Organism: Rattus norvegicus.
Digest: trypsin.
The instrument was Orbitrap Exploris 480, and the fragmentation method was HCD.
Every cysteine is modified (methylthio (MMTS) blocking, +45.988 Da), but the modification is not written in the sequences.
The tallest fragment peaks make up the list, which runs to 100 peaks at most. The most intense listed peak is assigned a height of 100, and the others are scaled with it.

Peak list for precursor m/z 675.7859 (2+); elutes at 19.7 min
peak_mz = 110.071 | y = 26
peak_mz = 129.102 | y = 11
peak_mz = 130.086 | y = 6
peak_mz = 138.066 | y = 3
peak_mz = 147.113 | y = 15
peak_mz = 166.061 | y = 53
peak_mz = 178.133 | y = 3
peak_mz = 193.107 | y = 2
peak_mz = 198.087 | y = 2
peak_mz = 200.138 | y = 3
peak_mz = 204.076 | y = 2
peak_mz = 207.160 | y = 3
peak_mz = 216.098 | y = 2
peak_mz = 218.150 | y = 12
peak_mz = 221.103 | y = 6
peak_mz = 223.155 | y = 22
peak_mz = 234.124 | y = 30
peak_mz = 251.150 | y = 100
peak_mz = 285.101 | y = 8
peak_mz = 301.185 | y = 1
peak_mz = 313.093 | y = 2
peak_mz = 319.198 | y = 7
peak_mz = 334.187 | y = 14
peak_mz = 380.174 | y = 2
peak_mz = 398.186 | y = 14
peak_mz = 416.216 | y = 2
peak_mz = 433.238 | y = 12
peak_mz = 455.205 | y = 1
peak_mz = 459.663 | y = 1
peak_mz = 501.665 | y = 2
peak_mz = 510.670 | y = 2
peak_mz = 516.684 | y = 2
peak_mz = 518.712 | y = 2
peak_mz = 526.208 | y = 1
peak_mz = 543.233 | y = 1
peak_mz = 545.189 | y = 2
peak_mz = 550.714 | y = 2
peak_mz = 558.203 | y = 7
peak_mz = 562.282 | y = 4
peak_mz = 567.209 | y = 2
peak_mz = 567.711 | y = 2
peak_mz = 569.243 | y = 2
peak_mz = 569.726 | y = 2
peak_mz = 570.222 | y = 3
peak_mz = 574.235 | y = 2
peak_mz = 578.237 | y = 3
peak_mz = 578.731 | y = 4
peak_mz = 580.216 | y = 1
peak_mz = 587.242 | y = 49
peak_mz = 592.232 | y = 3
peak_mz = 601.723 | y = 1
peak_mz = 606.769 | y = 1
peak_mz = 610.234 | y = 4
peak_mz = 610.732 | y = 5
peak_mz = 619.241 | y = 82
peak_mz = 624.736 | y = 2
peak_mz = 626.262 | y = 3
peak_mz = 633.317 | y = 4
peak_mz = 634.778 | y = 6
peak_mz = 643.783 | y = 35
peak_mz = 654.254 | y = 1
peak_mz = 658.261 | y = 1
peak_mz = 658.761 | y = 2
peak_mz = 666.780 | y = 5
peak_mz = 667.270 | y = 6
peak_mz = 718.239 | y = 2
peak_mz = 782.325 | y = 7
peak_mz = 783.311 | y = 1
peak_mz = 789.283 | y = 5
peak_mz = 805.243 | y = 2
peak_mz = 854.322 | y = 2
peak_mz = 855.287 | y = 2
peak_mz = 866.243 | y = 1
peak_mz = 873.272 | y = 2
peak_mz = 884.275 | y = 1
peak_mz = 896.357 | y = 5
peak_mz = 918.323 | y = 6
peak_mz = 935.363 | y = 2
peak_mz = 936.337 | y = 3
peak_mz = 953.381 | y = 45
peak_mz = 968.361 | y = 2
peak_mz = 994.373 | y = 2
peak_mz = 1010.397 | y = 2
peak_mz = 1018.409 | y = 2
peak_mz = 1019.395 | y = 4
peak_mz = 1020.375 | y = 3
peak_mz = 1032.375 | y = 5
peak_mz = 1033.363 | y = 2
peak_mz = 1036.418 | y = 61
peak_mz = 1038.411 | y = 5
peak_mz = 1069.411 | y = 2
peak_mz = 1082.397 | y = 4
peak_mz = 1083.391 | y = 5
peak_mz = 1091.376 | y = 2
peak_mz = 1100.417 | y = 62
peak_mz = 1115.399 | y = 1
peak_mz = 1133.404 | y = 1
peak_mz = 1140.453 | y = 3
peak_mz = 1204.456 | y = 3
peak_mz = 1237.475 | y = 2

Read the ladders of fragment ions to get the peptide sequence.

A neutral mass of 1349.557 Da follows from the precursor at m/z 675.7859 with charge 2+.

y ladder from the C-terminus, baseline water + proton = 19.018:
y1 147.113: +128.095 = K
y2 218.150: +71.037 = A
y3 319.198: +101.048 = T
y4 433.238: +114.040 = N
y5 562.282: +129.044 = E
y6 633.317: +71.035 = A
y7 782.325: +149.008 = C(+45.99)
y8 896.357: +114.032 = N
y9 953.381: +57.024 = G
y10 1100.417: +147.036 = M(+15.99)
y11 1237.475: +137.058 = H
Gap from the last y ion to MH+: 113.09 = L/I

b series, reading in from the N-terminus, initial value a proton (1.007):
b2 251.150: +250.143 = a gap that may be H + L/I (this step gives no order)
b3 398.186: +147.036 = M(+15.99)
b4 455.205: +57.019 = G
b5 569.243: +114.038 = N
b6 718.239: +148.996 = C(+45.99)
b7 789.283: +71.044 = A
b8 918.323: +129.040 = E
b9 1032.375: +114.052 = N
b10 1133.404: +101.029 = T
b11 1204.456: +71.052 = A
From the final b ion to the whole peptide (MH+ minus water): 128.10 = K

Answer: the peptide is IHM[Oxidation]GNCAENTAK, with calculated mass 1349.553 Da. Note that the steps do not separate L from I.

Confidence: 99%
Fragment ions: y1 (147.113), y2 (218.150), y3 (319.198), y4 (433.238), y5 (562.282), y6 (633.317), y7 (782.325), y8 (896.357), y9 (953.381), y10 (1100.417), y10^2 (550.714), y11 (1237.475), y11^2 (619.241), b2 (251.150), b3 (398.186), b4 (455.205), b5 (569.243), b6 (718.239), b7 (789.283), b8 (918.323), b8^2 (459.663), b9 (1032.375), b9^2 (516.684), b10 (1133.404), b10^2 (567.209), b11 (1204.456), y1-H2O (129.102), y1-NH3 (130.086), y2-H2O (200.138), y3-H2O (301.185), y4-NH3 (416.216), y9-H2O (935.363), y10-CH4SO (1036.418), y10-H2O (1082.397), y10-NH3 (1083.391), y10-CH4SO^2 (518.712), y11-CH4SO^2 (587.242), y11-H2O^2 (610.234), y11-NH3^2 (610.732), b3-CH4SO (334.187), b3-H2O (380.174), b8-CH4SO (854.322), b10-CH4SO (1069.411), b10-H2O (1115.399), b10-H2O^2 (558.203), b11-CH4SO (1140.453), a2 (223.155), precursor-CH4SO^2 (643.783), precursor-H2O^2 (666.780), precursor-NH3^2 (667.270), internal NT-H2O (198.087), internal NT (216.098), internal HM[Oxidation] (285.101), Imm-H (110.071), b10^2+i (567.711)